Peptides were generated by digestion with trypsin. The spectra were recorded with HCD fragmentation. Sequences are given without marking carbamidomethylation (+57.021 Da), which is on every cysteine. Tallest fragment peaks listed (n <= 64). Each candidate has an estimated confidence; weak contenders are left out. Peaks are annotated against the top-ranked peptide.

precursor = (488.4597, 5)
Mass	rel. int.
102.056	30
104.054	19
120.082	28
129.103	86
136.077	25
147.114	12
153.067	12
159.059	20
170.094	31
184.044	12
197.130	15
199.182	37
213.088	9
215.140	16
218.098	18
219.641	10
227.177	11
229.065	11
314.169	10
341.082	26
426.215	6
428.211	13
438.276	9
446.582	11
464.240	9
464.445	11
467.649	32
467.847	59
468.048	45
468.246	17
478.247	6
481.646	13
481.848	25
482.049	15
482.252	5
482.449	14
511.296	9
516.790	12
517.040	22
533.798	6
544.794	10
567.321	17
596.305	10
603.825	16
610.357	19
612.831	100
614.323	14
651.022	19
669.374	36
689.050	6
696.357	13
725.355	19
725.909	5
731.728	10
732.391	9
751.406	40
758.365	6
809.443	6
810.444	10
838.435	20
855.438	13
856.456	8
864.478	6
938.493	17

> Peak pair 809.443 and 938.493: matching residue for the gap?
It works out to 129.050, which fits glutamate (E) (residue mass 129.043).

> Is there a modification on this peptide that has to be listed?
Negative.

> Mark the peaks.
147.11 y1 +K
438.28 y3 +YK
219.64 y3^2+
567.32 y4 +E
696.36 y5 +E
809.44 y6 +I
938.49 y7 +E
533.80 y8^2+ +K
612.83 y10^2+ +GT
669.37 y11^2+ +L
446.58 y11^3+
725.91 y12^2+ +L
651.02 y16^3+
731.73 y18^3+ +EI
129.10 y1-H2O
603.83 y10-H2O^2+
229.07 b2-NH3
218.10 a2
102.06 imm(E)
104.05 imm(M)
136.08 imm(Y)

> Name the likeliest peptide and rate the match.
NMEINKEELLGTKEIEEYKK - high, 99%

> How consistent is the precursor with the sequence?
m/z calculated: 488.4555. Resulting error: +8.6 ppm.

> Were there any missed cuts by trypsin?
n = 3; after K6, K13 and K19.

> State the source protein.
Small ribosomal subunit protein mS35 (MRPS35, P82673), residues 275 to 294.

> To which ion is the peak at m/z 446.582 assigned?
At m/z 446.582 the ion is y11^3+, which denotes the last 11 residues (LGTKEIEEYKK), charge 3+.